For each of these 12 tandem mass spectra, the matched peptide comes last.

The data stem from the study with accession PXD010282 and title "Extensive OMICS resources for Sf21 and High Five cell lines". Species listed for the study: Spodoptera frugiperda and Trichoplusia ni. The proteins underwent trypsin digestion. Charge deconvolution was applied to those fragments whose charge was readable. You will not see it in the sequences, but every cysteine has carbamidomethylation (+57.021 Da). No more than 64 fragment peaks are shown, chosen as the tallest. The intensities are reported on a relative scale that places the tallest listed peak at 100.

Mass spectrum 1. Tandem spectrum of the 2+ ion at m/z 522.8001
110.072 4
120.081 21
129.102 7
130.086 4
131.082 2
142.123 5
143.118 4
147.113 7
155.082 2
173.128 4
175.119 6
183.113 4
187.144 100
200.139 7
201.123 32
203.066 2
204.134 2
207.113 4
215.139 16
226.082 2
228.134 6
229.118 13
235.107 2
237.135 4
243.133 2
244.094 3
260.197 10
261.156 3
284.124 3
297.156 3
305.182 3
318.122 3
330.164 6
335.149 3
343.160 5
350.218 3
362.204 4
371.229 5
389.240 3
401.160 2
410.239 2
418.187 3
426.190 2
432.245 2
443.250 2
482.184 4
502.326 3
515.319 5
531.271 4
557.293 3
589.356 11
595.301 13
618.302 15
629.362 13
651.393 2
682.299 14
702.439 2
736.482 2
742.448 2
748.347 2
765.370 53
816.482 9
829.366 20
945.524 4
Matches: {"VENISLELK": "99%"}
Observed mass: 1043.586 Da
Peak identities:
147.113	y1
260.197	y2
389.240	y3
502.326	y4
589.356	y5
702.439	y6
816.482	y7
945.524	y8
229.118	b2
343.160	b3
129.102	y1-H2O
130.086	y1-NH3
371.229	y3-H2O
201.123	a2
330.164	int(SLE)
443.250	int(ISLE)

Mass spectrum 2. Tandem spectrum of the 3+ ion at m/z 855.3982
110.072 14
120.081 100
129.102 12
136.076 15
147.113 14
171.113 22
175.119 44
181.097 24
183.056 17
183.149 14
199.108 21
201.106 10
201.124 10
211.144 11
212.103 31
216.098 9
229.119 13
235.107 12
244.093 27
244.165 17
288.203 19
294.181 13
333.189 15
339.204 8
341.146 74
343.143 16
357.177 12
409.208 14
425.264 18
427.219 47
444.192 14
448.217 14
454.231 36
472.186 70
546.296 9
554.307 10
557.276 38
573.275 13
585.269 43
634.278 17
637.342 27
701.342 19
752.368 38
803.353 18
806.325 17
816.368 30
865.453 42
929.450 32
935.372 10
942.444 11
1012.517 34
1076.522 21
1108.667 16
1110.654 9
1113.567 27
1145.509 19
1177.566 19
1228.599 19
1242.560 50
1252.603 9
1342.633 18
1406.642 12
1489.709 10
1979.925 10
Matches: {"MPNEIPTLDFNDTFLDM[Oxidation]EHLR": "99%"}
Observed mass: 2563.173 Da
Peak identities:
175.119	y1
288.203	y2
425.264	y3
554.307	y4
701.342	y5
816.368	y6
929.450	y7
1076.522	y8
1177.566	y9
1406.642	y11
1979.925	y16
343.143	b3
472.186	b4
585.269	b5
637.342	y5-CH4SO
752.368	y6-CH4SO
865.453	y7-CH4SO
1012.517	y8-CH4SO
1113.567	y9-CH4SO
1228.599	y10-CH4SO
1342.633	y11-CH4SO
1489.709	y12-CH4SO
201.106	a2
444.192	a4
557.276	a5
341.146	int(PNE)
357.177	int(NEI)
427.219	int(PTLD)
454.231	int(PNEI)
110.072	imm(H)
120.081	imm(F)

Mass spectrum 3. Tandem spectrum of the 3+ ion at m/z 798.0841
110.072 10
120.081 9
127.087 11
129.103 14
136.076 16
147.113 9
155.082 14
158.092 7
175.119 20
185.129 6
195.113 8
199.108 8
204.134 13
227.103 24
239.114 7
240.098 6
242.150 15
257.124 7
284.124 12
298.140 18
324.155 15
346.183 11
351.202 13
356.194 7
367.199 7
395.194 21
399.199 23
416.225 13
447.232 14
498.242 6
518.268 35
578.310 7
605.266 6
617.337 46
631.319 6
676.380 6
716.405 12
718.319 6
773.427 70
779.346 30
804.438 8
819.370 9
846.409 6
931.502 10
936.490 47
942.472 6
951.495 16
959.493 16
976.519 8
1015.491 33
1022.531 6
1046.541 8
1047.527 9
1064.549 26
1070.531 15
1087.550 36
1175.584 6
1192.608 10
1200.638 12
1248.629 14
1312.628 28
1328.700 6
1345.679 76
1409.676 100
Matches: {"GPEPLHTNLQLQQYGVVATGGGR": "99%"}
Observed mass: 2391.230 Da
Peak identities:
175.119	y1
346.183	y4
447.232	y5
518.268	y6
617.337	y7
716.405	y8
773.427	y9
936.490	y10
1064.549	y11
1192.608	y12
155.082	b2
284.124	b3
631.319	b6
846.409	b8
959.493	b9
1087.550	b10
1200.638	b11
1328.700	b12
158.092	y1-NH3
1046.541	y11-H2O
1047.527	y11-NH3
1175.584	y12-NH3
942.472	b9-NH3
1070.531	b10-NH3
127.087	a2
931.502	a9
199.108	int(PE-CO)
227.103	int(PE)
239.114	int(HT)
242.150	int(LQ)
257.124	int(QQ)
324.155	int(PEP)
356.194	int(NLQ)
676.380	int(PLHTNL)
110.072	imm(H)
136.076	imm(Y)

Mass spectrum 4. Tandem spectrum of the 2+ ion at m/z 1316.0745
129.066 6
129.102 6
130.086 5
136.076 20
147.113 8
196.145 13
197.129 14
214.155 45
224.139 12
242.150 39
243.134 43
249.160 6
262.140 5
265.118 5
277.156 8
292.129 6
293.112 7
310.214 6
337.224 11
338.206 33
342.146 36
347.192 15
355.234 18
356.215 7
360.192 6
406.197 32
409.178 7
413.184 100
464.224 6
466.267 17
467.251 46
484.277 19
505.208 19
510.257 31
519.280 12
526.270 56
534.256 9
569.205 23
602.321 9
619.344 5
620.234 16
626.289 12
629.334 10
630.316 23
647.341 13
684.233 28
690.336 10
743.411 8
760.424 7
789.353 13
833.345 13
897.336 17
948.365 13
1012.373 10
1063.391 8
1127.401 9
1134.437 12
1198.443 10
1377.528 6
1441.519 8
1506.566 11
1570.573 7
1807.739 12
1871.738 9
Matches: {"QILEYLSTLENEADDNVDCM[Oxidation]DK": "99%"}
Observed mass: 2630.134 Da
Peak identities:
147.113	y1
262.140	y2
409.178	y3
569.205	y4
684.233	y5
1012.373	y8
1127.401	y9
1198.443	y10
1441.519	y12
1570.573	y13
1871.738	y16
242.150	b2
355.234	b3
484.277	b4
647.341	b5
760.424	b6
129.102	y1-H2O
130.086	y1-NH3
505.208	y4-CH4SO
620.234	y5-CH4SO
833.345	y7-CH4SO
1134.437	y10-CH4SO
1377.528	y12-CH4SO
1506.566	y13-CH4SO
1807.739	y16-CH4SO
224.139	b2-H2O
337.224	b3-H2O
338.206	b3-NH3
466.267	b4-H2O
467.251	b4-NH3
629.334	b5-H2O
630.316	b5-NH3
214.155	a2
619.344	a5
243.134	int(LE)
249.160	int(YL-CO)
265.118	int(EY-CO)
277.156	int(YL)
293.112	int(EY)
406.197	int(LEY)
519.280	int(ILEY)
136.076	imm(Y)

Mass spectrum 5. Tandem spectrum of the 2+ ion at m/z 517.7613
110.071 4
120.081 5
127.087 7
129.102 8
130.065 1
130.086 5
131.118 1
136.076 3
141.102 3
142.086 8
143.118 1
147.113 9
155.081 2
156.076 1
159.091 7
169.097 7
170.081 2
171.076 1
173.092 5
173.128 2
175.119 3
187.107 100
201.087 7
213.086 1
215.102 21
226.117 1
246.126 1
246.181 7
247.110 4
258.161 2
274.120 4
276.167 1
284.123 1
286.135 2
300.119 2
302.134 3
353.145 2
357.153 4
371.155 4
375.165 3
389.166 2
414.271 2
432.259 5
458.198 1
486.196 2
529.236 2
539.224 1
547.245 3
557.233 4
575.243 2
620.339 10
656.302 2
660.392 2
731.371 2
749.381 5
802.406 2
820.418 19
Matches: {"DVAETSWVK": "99%"}
Observed mass: 1033.508 Da
Peak identities:
147.113	y1
246.181	y2
432.259	y3
620.339	y5
749.381	y6
820.418	y7
215.102	b2
286.135	b3
129.102	y1-H2O
130.086	y1-NH3
731.371	y6-H2O
802.406	y7-H2O
187.107	a2
173.092	int(AE-CO)
201.087	int(AE)
246.126	int(SW-CO)
274.120	int(SW)
284.123	int(AET-H2O)
302.134	int(AET)
357.153	int(TSW-H2O)
375.165	int(TSW)
389.166	int(AETS)
159.091	imm(W)

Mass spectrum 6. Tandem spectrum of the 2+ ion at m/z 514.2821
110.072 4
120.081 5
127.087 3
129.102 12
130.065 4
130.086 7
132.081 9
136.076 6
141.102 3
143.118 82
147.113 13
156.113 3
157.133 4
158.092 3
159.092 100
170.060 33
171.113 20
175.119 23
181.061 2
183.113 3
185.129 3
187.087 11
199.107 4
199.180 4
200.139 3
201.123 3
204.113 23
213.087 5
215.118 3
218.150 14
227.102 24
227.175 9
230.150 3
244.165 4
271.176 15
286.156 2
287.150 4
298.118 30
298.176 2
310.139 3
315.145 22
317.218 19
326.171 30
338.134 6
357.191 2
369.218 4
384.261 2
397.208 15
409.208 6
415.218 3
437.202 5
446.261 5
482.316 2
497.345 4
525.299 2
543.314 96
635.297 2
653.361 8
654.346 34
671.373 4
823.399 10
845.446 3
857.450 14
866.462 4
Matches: {"AVWQPEVAK": "99%"}
Observed mass: 1026.550 Da
Peak identities:
147.113	y1
218.150	y2
317.218	y3
446.261	y4
543.314	y5
671.373	y6
857.450	y7
171.113	b2
357.191	b3
129.102	y1-H2O
130.086	y1-NH3
200.139	y2-H2O
201.123	y2-NH3
215.118	y4-NH3²⁺
525.299	y5-H2O
653.361	y6-H2O
654.346	y6-NH3
143.118	a2
199.107	int(PE-CO)
227.102	int(PE)
286.156	int(VW)
287.150	int(WQ-CO)
315.145	int(WQ)
326.171	int(PEV)
397.208	int(PEVA)
159.092	imm(W)

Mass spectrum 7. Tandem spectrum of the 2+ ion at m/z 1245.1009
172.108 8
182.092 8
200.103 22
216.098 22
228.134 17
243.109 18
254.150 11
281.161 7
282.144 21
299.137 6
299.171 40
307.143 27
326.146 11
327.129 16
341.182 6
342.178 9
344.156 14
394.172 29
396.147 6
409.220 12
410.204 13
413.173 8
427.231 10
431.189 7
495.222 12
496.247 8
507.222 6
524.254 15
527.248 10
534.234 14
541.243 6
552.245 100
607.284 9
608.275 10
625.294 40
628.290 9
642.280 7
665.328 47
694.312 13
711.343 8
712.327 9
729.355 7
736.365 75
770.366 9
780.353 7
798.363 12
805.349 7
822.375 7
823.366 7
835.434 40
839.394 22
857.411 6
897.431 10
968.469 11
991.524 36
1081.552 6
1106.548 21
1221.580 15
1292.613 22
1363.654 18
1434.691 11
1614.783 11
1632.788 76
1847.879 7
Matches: {"QAVQNTSQPTAAADDGVVAIGTSCK": "99%"}
Observed mass: 2488.187 Da
Peak identities:
307.143	y2
394.172	y3
495.222	y4
552.245	y5
665.328	y6
736.365	y7
835.434	y8
991.524	y10
1106.548	y11
1221.580	y12
1292.613	y13
1363.654	y14
1434.691	y15
1632.788	y17
1847.879	y19
200.103	b2
299.171	b3
427.231	b4
729.355	b7
857.411	b8
534.234	y5-H2O
1614.783	y17-H2O
182.092	b2-H2O
281.161	b3-H2O
282.144	b3-NH3
409.220	b4-H2O
410.204	b4-NH3
625.294	b6-NH3
711.343	b7-H2O
712.327	b7-NH3
839.394	b8-H2O
172.108	a2
216.098	int(NT)
228.134	int(VQ)
243.109	int(QN)
326.146	int(QNT-H2O)
341.182	int(PTAA)
342.178	int(VQN)
344.156	int(QNT)
431.189	int(QNTS)
527.248	int(PTAAAD)

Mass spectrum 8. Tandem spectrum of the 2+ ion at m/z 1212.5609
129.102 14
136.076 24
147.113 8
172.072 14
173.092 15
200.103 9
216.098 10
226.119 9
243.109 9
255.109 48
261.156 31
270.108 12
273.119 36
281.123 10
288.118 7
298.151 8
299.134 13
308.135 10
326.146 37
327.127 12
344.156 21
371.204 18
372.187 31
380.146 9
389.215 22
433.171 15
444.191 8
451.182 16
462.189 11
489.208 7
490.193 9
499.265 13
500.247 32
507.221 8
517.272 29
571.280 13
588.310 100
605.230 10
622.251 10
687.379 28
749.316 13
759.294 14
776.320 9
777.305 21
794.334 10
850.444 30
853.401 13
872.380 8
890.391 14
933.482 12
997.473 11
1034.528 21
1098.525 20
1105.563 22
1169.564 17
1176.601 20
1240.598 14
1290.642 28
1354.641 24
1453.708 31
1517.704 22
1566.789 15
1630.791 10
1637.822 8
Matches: {"GNTAYDTALYNAATM[Oxidation]YVAQQNK": "99%"}
Observed mass: 2423.107 Da
Peak identities:
147.113	y1
261.156	y2
389.215	y3
517.272	y4
588.310	y5
687.379	y6
850.444	y7
997.473	y8
1098.525	y9
1169.564	y10
1240.598	y11
1354.641	y12
1517.704	y13
1630.791	y14
172.072	b2
273.119	b3
344.156	b4
507.221	b5
622.251	b6
794.334	b8
129.102	y1-H2O
371.204	y3-H2O
372.187	y3-NH3
499.265	y4-H2O
500.247	y4-NH3
571.280	y5-NH3
933.482	y8-CH4SO
1034.528	y9-CH4SO
1105.563	y10-CH4SO
1176.601	y11-CH4SO
1290.642	y12-CH4SO
1453.708	y13-CH4SO
1566.789	y14-CH4SO
1637.822	y15-CH4SO
255.109	b3-H2O
326.146	b4-H2O
327.127	b4-NH3
489.208	b5-H2O
490.193	b5-NH3
776.320	b8-H2O
777.305	b8-NH3
890.391	b9-NH3
173.092	int(TA)
200.103	int(AQ)
216.098	int(NT)
243.109	int(QN)
270.108	int(DTA-H2O)
288.118	int(DTA)
380.146	int(YDT)
451.182	int(TAYD)
136.076	imm(Y)

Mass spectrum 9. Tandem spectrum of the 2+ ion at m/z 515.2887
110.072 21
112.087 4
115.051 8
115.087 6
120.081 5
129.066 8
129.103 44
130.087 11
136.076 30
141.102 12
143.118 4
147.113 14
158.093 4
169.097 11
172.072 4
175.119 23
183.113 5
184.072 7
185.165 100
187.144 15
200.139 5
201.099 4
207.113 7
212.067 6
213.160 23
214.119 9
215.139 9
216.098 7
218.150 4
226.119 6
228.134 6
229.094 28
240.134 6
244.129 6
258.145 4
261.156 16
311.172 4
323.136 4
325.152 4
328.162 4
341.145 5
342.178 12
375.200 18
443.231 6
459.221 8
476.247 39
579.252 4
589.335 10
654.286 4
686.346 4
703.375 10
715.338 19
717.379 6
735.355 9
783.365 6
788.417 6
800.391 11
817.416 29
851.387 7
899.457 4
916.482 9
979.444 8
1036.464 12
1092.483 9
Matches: {"IVNNITNNK": "99%"}
Observed mass: 1028.563 Da
Peak identities:
147.113	y1
261.156	y2
375.200	y3
476.247	y4
589.335	y5
703.375	y6
817.416	y7
916.482	y8
213.160	b2
129.103	y1-H2O
130.087	y1-NH3
244.129	y2-NH3
459.221	y4-NH3
686.346	y6-NH3
800.391	y7-NH3
899.457	y8-NH3
185.165	a2
187.144	int(IT-CO)
200.139	int(NI-CO)
201.099	int(NN-CO)
214.119	int(VN)
215.139	int(IT)
216.098	int(TN)
228.134	int(NI)
229.094	int(NN)
328.162	int(VNN)
342.178	int(NNI)

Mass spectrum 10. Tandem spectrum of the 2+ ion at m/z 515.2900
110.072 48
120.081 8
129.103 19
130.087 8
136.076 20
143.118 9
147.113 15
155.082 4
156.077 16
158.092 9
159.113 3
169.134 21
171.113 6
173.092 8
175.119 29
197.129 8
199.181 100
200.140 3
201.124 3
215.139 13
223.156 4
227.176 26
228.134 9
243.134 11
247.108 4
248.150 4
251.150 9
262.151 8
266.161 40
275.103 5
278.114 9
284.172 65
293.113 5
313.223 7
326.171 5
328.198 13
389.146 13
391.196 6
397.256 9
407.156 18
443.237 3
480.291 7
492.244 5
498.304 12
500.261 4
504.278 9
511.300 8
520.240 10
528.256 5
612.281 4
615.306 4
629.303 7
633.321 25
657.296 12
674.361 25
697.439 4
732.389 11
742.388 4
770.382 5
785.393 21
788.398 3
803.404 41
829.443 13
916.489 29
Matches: {"ILEYNIHK": "99%"}
Observed mass: 1028.565 Da
Peak identities:
147.113	y1
284.172	y2
397.256	y3
511.300	y4
674.361	y5
803.404	y6
916.489	y7
227.176	b2
633.321	b5
129.103	y1-H2O
130.087	y1-NH3
266.161	y2-H2O
785.393	y6-H2O
199.181	a2
200.140	int(NI-CO)
215.139	int(LE-CO)
223.156	int(IH-CO)
228.134	int(NI)
243.134	int(LE)
251.150	int(IH)
275.103	int(EY-H2O)
278.114	int(YN)
293.113	int(EY)
389.146	int(EYN-H2O)
391.196	int(YNI)
407.156	int(EYN)
520.240	int(LEYN)
528.256	int(YNIH)
110.072	imm(H)
136.076	imm(Y)

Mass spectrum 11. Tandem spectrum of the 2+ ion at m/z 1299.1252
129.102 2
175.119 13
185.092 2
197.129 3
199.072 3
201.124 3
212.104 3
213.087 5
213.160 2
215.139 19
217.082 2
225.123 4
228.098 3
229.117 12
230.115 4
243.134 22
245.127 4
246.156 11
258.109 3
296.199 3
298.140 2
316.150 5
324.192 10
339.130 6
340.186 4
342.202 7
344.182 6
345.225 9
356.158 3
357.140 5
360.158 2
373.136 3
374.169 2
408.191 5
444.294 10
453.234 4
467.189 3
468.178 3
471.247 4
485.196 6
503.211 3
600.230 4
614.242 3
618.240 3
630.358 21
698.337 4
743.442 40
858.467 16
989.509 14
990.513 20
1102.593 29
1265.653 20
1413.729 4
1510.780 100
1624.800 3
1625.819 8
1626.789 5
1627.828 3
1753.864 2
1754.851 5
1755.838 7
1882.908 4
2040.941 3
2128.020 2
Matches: {"EIVESGTQEDPFYIMDLGEVVAR": "99%"}
Observed mass: 2596.236 Da
Peak identities:
175.119	y1
246.156	y2
345.225	y3
444.294	y4
630.358	y6
743.442	y7
858.467	y8
989.509	y9
1102.593	y10
1265.653	y11
1624.800	y14
243.134	b2
342.202	b3
471.247	b4
225.123	b2-H2O
324.192	b3-H2O
453.234	b4-H2O
698.337	b7-H2O
215.139	a2
185.092	int(DP-CO)
199.072	int(ES-H2O)
201.124	int(VE-CO)
212.104	int(TQ-H2O)
213.087	int(DP)
213.160	int(IV)
217.082	int(ES)
229.117	int(VE)
230.115	int(TQ)
245.127	int(PF)
258.109	int(QE)
298.140	int(VES-H2O)
316.150	int(VES)
360.158	int(DPF)
373.136	int(QED)
374.169	int(SGTQ)
408.191	int(PFY)

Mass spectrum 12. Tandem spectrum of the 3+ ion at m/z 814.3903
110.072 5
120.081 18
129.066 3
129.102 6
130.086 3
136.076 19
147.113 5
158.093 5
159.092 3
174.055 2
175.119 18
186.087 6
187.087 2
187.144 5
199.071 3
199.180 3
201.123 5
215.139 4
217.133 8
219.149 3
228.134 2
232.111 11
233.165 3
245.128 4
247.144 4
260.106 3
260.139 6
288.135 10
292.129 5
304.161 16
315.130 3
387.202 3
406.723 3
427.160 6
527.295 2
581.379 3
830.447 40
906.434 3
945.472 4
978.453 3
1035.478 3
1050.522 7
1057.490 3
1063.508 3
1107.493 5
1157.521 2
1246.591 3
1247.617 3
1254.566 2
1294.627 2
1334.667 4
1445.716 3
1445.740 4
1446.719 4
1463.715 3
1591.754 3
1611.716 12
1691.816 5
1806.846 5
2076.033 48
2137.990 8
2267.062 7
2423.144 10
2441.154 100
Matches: {"YSDIRDVEEFLEDQRLEER": "99%"}
Observed mass: 2440.149 Da
Peak identities:
175.119	y1
304.161	y2
830.447	y6
945.472	y7
1334.667	y10
1463.715	y11
1691.816	y13
1806.846	y14
2076.033	y16
978.453	b8
1107.493	b9
1254.566	b10
1611.716	b13
2137.990	b17
2267.062	b18
158.093	y1-NH3
406.723	y6-H2O²⁺
1057.490	y8-NH3
2441.154	parent
527.295	int(QRLE)
120.081	imm(F)
136.076	imm(Y)